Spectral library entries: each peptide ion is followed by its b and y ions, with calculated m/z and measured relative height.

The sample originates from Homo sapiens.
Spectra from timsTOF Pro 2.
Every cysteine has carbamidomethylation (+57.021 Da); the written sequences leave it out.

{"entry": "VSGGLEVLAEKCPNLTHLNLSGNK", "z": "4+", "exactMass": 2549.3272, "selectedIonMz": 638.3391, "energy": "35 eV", "x": [1467.737,1307.707,1145.597,1125.599,1096.611,1083.604,1069.057,1004.536,983.527,955.509,955.002,898.460,882.479,862.941,834.935,798.420,745.420,734.372,654.357,642.346,632.336,622.321,543.277,518.293,492.267,441.743,405.209,318.177,301.151], "rel": [0.13,0.58,0.41,0.32,0.31,0.28,0.86,0.05,0.22,0.43,0.72,0.58,0.36,0.28,0.05,1.00,0.24,0.54,0.51,0.28,0.36,0.62,0.16,0.11,0.93,0.63,0.28,0.56,0.30], "ion": ["y13","y12","b22(2+)","y20(2+)","y10","b11","y19(2+)","y18(2+)","y9","b10","y17(2+)","y16(2+)","y8","y15(2+)","b16(2+)","y14(2+)","y7","y13(2+)","y12(2+)","b7","y6","b12(2+)","b6","y5","y9(2+)","y8(2+)","y4","y3","b4"]}

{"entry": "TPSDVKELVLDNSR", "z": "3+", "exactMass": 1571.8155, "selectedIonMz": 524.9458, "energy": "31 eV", "x": [1073.595,969.525,945.500,870.457,816.457,757.373,736.391,703.373,687.865,644.349,628.330,604.305,586.835,537.301,500.235,491.221,485.266,473.254,435.732,401.167,376.194], "rel": [0.29,0.13,0.08,0.03,0.31,0.24,0.45,0.69,0.66,0.38,0.21,1.00,0.31,0.32,0.21,0.46,0.19,0.32,0.26,0.12,0.32], "ion": ["y9","b9","y8","b8","y7","b7","y13(2+)","y6","y12(2+)","y11(2+)","b6","y5","y10(2+)","y9(2+)","b5","y4","b9(2+)","y8(2+)","b8(2+)","b4","y3"]}

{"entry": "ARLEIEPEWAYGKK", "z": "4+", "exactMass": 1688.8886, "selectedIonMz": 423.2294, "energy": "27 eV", "x": [978.504,881.452,752.409,712.399,583.356,566.330,489.756,470.272,332.229,228.146,147.113], "rel": [0.41,0.75,0.66,0.61,0.55,0.69,1.00,0.88,0.39,0.49,0.08], "ion": ["y8","y7","y6","b6","b5","y5","y8(2+)","b4","y3","b2","y1"]}

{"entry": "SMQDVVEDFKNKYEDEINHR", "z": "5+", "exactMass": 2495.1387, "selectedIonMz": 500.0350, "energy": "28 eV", "x": [1445.713,1317.618,1203.575,1161.521,1075.511,1075.480,968.463,918.929,912.417,904.372,854.408,796.894,789.345,783.374,723.360,668.347,660.302,659.313,647.293,602.291,561.234,539.305,538.244,462.165,426.221,392.191,347.138,334.677,312.178,219.080], "rel": [0.21,0.17,0.17,0.12,0.21,0.24,0.25,0.32,0.16,0.06,0.38,0.17,0.17,0.50,0.18,0.24,0.10,0.38,0.24,0.30,0.37,0.42,0.38,0.38,1.00,0.33,0.30,0.40,0.21,0.35], "ion": ["y11","y10","y9","b19(2+)","y17(2+)","y8","y15(2+)","y14(2+)","y7","b8","y13(2+)","y12(2+)","b7","y6","y11(2+)","y5","b6","y10(2+)","b11(2+)","y9(2+)","b5","y4","y8(2+)","b4","y3","y6(2+)","b3","y5(2+)","y2","b2"]}

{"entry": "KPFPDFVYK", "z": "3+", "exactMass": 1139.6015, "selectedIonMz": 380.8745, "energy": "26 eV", "x": [915.461,732.372,671.340,585.303,556.313,470.276,416.224,409.245,384.700,373.223,310.176,226.155], "rel": [0.04,0.35,0.12,1.00,0.39,0.39,0.34,0.41,0.31,0.65,0.43,0.40], "ion": ["y7","b6","y5","b5","y4","b4","b7(2+)","y3","y6(2+)","b3","y2","b2"]}

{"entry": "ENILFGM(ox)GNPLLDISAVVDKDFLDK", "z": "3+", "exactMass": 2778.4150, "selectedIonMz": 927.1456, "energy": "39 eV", "x": [1212.130,1203.106,1155.588,1129.572,1082.054,992.451,980.025,951.515,894.493,821.386,675.369,617.329,470.261,357.177,244.093], "rel": [1.00,0.68,0.63,0.52,0.59,0.52,0.32,0.63,0.40,0.14,0.70,0.55,0.63,0.51,0.92], "ion": ["y22(2+)","b22(2+)","y21(2+)","b21(2+)","y20(2+)","b9","y18(2+)","y17(2+)","y16(2+)","b7","y12(2+)","b5","b4","b3","b2"]}

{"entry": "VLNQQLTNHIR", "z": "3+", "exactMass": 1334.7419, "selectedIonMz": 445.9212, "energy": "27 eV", "x": [1123.597,1009.554,881.495,753.437,640.353,583.320,562.302,539.305,455.261,425.262,377.222,288.203], "rel": [0.29,0.19,0.78,1.00,0.56,0.28,0.98,0.36,0.03,0.29,0.58,0.46], "ion": ["y9","y8","y7","y6","y5","b5","y9(2+)","y4","b4","y3","y6(2+)","y2"]}

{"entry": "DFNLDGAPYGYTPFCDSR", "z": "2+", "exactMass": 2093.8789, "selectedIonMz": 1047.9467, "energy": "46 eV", "x": [1605.664,1490.637,1362.578,1314.564,1213.516,1102.462,1050.453,1045.441,993.431,882.377,830.368,781.330,733.315,684.277,662.278,605.257,537.209,490.230,377.178,377.146], "rel": [0.15,0.37,0.37,0.41,0.32,0.26,0.71,0.32,0.27,0.37,0.37,1.00,0.86,0.54,0.39,0.42,0.15,0.59,0.47,0.33], "ion": ["y14","y13","y11","b12","b11","y9","b10","y8","b9","y7","b8","y6","b7","y5","b6","b5","y4","b4","y3","b3"]}

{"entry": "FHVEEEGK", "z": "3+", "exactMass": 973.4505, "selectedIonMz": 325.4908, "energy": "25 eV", "x": [642.288,591.262,513.246,462.219,384.203,333.177,285.135,257.126], "rel": [0.66,0.60,0.77,0.68,0.76,0.85,1.00,0.81], "ion": ["b5","y5","b4","y4","b3","y3","b2","b4(2+)"]}

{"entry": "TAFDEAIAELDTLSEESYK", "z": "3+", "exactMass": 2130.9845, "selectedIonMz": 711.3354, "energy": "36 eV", "x": [1384.648,1313.611,1277.590,1184.568,1176.542,1071.484,1061.515,956.457,948.431,855.409,819.388,749.370,748.351,742.325,692.828,657.309,655.293,635.267,592.788,564.230,536.246,526.251,478.732,435.187,397.208,320.160,310.176], "rel": [0.10,0.11,0.04,0.29,0.05,0.27,0.08,0.22,0.52,0.56,0.22,0.01,0.52,1.00,0.10,0.09,0.17,0.71,0.06,0.18,0.11,0.05,0.04,0.17,0.12,0.13,0.19], "ion": ["y12","y11","b12","y10","b11","y9","b10","y8","b9","y7","b8","y13(2+)","b7","y6","y12(2+)","y11(2+)","y5","b6","y10(2+)","b5","y9(2+)","y4","y8(2+)","b4","y3","b3","y2"]}

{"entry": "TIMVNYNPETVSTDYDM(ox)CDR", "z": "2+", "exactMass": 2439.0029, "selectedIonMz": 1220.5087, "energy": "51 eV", "x": [1604.620,1507.568,1378.525,1277.477,1178.409,1163.540,1091.377,1062.492,990.329,933.450,875.302,836.397,722.354,712.239,597.212,559.291,445.248,346.180,215.139], "rel": [0.52,0.15,0.54,0.72,0.51,0.49,0.07,0.51,0.33,0.76,1.00,0.70,0.33,0.43,0.46,0.41,0.98,0.38,0.77], "ion": ["y13","y12","y11","y10","y9","b10","y8","b9","y7","b8","y6","b7","b6","y5","y4","b5","b4","b3","b2"]}